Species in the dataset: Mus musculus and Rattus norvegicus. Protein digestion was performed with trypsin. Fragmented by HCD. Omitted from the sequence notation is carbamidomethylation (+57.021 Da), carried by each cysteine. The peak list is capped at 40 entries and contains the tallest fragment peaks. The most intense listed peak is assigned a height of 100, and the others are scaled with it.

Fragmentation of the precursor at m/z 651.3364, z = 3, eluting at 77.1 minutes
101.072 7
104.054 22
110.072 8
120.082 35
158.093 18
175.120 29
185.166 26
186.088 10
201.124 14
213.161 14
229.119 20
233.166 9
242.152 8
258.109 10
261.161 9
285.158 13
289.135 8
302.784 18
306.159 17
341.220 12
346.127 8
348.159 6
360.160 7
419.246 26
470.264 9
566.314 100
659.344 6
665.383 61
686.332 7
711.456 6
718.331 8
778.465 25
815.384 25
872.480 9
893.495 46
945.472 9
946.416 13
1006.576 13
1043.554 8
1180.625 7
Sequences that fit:
  VLQESEEMLDLVFLMR, confident
Molecular formula: C86H142N20O27S2 | Calculated mass: 1950.9795 Da | Bond coverage: 13 of 15 | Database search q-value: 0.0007 | Source protein: Neogenin (Neo1, P97603) | Order not shown by the fragments: V1-L2, S5-E6
Peak assignments: 175.120 is y1, 306.159 is y2, 419.246 is y3, 566.314 is y4, 665.383 is y5, 778.465 is y6, 893.495 is y7, 1006.576 is y8, 213.161 is b2, 341.220 is b3, 470.264 is b4, 686.332 is b6, 815.384 is b7, 946.416 is b8, 158.093 is y1-NH3, 289.135 is y2-NH3, 185.166 is a2, 201.124 is internal LD-CO, 229.119 is internal LD, 233.166 is internal FL-CO, 242.152 is internal LQ, 258.109 is internal QE, 261.161 is internal FL, 346.127 is internal ESE, 360.160 is internal MLD, 101.072 is imm(Q), 104.054 is imm(M), 120.082 is imm(F)